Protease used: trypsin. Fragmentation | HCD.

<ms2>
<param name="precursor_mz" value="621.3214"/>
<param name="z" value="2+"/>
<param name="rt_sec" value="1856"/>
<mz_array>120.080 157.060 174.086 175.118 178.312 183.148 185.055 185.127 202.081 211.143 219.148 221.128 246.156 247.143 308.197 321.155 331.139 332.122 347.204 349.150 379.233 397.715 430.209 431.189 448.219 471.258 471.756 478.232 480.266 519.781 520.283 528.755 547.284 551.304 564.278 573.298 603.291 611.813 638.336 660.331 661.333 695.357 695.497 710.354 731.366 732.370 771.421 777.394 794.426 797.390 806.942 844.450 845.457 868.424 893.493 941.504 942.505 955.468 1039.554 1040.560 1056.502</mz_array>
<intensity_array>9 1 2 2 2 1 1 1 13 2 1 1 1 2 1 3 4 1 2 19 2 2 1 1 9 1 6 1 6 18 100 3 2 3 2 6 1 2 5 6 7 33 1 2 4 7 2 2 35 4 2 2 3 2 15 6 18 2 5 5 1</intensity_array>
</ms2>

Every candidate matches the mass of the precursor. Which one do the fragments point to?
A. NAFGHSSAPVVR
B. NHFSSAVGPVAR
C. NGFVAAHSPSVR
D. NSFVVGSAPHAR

D

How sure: 0.99
Ions assigned: F immonium (120.080) | a2 (174.086) | y1 (175.118) | b2-NH3 (185.055) | b2 (202.081) | int. FV-CO (219.148) | y2 (246.156) | int. FV (247.143) | a3 (321.155) | b3-H2O (331.139) | b3-NH3 (332.122) | b3 (349.150) | y8++ (397.715) | b4-H2O (430.209) | b4-NH3 (431.189) | b4 (448.219) | y4 (480.266) | b5 (547.284) | y5 (551.304) | y6 (638.336) | y7 (695.357) | y8-NH3 (777.394) | y8 (794.426) | y9 (893.493) | y10 (1040.560)
Further peaks fit a co-eluting peptide: SNPPIAPTDTAR, charge 2, m/z 620.32; its peaks: y3 (347.204) | y6 (660.331) | y7 (731.366) | y8 (844.450) | y9 (941.504)